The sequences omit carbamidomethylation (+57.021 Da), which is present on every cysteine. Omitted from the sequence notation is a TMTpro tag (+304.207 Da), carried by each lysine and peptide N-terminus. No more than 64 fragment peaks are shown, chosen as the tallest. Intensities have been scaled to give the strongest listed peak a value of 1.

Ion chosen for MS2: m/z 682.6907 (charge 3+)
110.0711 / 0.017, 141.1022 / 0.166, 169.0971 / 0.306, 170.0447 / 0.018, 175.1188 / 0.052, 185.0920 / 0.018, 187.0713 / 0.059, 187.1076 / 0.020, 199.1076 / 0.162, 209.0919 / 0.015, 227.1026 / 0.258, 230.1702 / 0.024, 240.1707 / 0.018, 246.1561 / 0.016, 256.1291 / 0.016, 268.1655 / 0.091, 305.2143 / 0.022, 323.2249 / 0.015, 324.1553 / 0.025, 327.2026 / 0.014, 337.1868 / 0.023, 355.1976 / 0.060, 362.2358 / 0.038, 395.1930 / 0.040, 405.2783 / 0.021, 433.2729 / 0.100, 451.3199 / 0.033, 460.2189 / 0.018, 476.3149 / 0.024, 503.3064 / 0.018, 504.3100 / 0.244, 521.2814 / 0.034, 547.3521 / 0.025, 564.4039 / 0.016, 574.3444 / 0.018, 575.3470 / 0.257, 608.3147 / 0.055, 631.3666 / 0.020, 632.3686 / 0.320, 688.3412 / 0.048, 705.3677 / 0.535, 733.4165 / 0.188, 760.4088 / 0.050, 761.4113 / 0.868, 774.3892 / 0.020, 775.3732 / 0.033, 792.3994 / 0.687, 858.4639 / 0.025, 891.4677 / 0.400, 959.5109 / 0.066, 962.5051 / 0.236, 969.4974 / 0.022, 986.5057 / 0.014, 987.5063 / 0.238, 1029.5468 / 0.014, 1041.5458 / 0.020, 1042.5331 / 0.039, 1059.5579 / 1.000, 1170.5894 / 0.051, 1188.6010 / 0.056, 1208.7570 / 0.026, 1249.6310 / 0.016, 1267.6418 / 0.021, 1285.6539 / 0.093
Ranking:
1. GAAAGEPEPAVSPSFQAR: 99%
Error: +0.0 ppm
Explained intensity: 95%
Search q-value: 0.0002
From protein: Multiple C2 and transmembrane domain-containing protein 1 (Mctp1, D4ABL6)
Protein positions: 5-22
Observed mass: 2045.050 Da
Order not fixed by the main ion series: F15-Q16
Fragment matches:
110.0711 / 0.017 unknown, 141.1022 / 0.166 internal-PA-CO, 169.0971 / 0.306 internal-PA, 170.0447 / 0.018 unknown, 175.1188 / 0.052 y1, 185.0920 / 0.018 internal-SP, 187.0713 / 0.059 internal-GE, 187.1076 / 0.020 internal-VS, 199.1076 / 0.162 internal-EP-CO, 209.0919 / 0.015 internal-EP-H2O, 227.1026 / 0.258 internal-EP, 230.1702 / 0.024 unknown, 240.1707 / 0.018 unknown, 246.1561 / 0.016 y2, 256.1291 / 0.016 unknown, 268.1655 / 0.091 internal-PAV, 305.2143 / 0.022 cleaved tag, 323.2249 / 0.015 unknown, 324.1553 / 0.025 internal-PEP, 327.2026 / 0.014 unknown, 337.1868 / 0.023 unknown, 355.1976 / 0.060 internal-PAVS, 362.2358 / 0.038 b1, 395.1930 / 0.040 internal-PEPA, 405.2783 / 0.021 a2, 433.2729 / 0.100 b2, 451.3199 / 0.033 unknown, 460.2189 / 0.018 internal-PSFQ, 476.3149 / 0.024 a3, 503.3064 / 0.018 unknown, 504.3100 / 0.244 b3, 521.2814 / 0.034 y4, 547.3521 / 0.025 a4, 564.4039 / 0.016 unknown, 574.3444 / 0.018 unknown, 575.3470 / 0.257 b4, 608.3147 / 0.055 y5, 631.3666 / 0.020 unknown, 632.3686 / 0.320 b5, 688.3412 / 0.048 y6-NH3, 705.3677 / 0.535 y6, 733.4165 / 0.188 a6, 760.4088 / 0.050 unknown, 761.4113 / 0.868 b6, 774.3892 / 0.020 y7-H2O, 775.3732 / 0.033 y7-NH3, 792.3994 / 0.687 y7, 858.4639 / 0.025 b7, 891.4677 / 0.400 y8, 959.5109 / 0.066 a8, 962.5051 / 0.236 y9, 969.4974 / 0.022 b8-H2O, 986.5057 / 0.014 unknown, 987.5063 / 0.238 b8, 1029.5468 / 0.014 unknown, 1041.5458 / 0.020 y10-H2O, 1042.5331 / 0.039 y10-NH3, 1059.5579 / 1.000 y10, 1170.5894 / 0.051 y11-H2O, 1188.6010 / 0.056 y11, 1208.7570 / 0.026 unknown, 1249.6310 / 0.016 unknown, 1267.6418 / 0.021 y12-H2O, 1285.6539 / 0.093 y12

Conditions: The sample was taken from Rattus norvegicus. Conditions of this sample: material: hippocampus; time: young adult (8 weeks old at start); tmt mix: ethanol gavage and water gavage rats; fraction: 14. The digestion used trypsin. Source instrument: Q Exactive HF.